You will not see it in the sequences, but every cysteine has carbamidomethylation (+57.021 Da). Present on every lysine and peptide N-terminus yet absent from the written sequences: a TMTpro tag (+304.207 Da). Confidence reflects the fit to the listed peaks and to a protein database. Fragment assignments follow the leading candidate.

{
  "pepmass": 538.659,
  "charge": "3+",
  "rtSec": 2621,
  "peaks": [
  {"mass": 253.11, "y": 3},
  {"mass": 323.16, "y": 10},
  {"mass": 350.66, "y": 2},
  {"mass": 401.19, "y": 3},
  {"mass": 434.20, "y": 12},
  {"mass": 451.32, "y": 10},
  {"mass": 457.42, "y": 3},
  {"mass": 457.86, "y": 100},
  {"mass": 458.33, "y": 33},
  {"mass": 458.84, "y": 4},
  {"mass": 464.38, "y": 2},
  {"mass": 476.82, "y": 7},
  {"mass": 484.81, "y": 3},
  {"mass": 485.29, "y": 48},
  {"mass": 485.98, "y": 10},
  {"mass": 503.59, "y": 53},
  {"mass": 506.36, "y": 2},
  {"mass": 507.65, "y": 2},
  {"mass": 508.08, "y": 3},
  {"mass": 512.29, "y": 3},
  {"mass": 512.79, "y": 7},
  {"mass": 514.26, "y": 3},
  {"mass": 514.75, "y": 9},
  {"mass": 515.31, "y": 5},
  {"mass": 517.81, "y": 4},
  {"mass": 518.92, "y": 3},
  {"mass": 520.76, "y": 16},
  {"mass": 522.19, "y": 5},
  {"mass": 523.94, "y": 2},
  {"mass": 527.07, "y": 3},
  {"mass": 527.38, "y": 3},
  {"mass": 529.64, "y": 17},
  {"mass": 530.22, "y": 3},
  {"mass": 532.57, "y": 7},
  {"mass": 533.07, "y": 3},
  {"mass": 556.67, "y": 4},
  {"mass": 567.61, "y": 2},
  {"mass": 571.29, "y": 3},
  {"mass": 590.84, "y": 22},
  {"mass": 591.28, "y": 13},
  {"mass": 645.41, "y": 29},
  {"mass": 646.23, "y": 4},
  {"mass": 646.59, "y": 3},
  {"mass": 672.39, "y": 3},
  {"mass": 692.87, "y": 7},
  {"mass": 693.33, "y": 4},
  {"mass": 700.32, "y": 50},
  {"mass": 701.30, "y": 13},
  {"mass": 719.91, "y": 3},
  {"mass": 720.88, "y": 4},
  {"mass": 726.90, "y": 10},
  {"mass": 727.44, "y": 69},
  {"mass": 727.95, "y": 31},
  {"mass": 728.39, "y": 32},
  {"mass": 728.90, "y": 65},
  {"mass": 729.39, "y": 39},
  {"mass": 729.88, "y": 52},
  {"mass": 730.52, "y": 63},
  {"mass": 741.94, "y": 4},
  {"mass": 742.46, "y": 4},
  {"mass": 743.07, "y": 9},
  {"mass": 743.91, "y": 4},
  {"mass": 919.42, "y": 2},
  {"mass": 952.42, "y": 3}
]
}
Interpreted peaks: 323.16 [y3(2+)] | 434.20 [b1] | 451.32 [y1] | 457.86 [y5(2+)] | 485.29 [b5(2+)] | 571.29 [b2] | 590.84 [y7(2+)] | 645.41 [y3] | 646.23 [y3 iso1] | 672.39 [a3] | 700.32 [b3] | 701.30 [b3 iso1]
Assignment: EHELRPPK (99%)
Molecular formula: C60[13C]14H122N16[15N]4O19 | Calculated mass: 1612.9546 Da | Explained intensity: 32% | Cleavages seen: 5 of 7 | Species: Streptomyces formicae | Neutral mass: 1612.955 Da | Order taken from the database: L4-R5

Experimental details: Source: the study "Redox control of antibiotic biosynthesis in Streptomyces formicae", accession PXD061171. Taxonomy: Streptomyces formicae. Experimental condition: material: whole-cell biomass; medium: SFM agar; time: 5 days growth. Enzyme used for proteolysis: trypsin. MS instrument: Orbitrap Eclipse | fragmentation: CID. MS2 resolution: low (0.5 m/z tolerance).